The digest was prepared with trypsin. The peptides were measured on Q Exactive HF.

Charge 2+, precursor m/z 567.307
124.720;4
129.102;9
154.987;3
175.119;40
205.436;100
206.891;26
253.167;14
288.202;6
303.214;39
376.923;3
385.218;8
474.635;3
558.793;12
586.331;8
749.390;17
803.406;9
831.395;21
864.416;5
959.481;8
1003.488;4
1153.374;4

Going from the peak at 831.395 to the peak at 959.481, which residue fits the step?
Subtraction gives 128.086, which matches the residue mass of lysine (K) (128.095).

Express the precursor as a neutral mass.
Take the m/z, subtract 1.00728, multiply what remains by 2, and you get 1132.599 Da.

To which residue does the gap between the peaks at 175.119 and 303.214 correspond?
The gap amounts to 128.095; the matching residue is lysine (K) at residue mass 128.095.

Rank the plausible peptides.
IRDYPGEKR
Estimated probability: 99%

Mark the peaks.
[(175.119, "y1"), (253.167, "b2-NH3"), (303.214, "y2"), (385.218, "b3"), (558.793, "prec-NH3++"), (586.331, "y5"), (749.390, "y6"), (803.406, "a7"), (831.395, "b7"), (864.416, "y7"), (959.481, "b8"), (1003.488, "y8-NH3")]

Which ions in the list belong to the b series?
b3, b7 and b8.

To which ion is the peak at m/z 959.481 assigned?
m/z 959.481 is labelled b8, which refers to the first 8 residues (IRDYPGEK), charge 1+.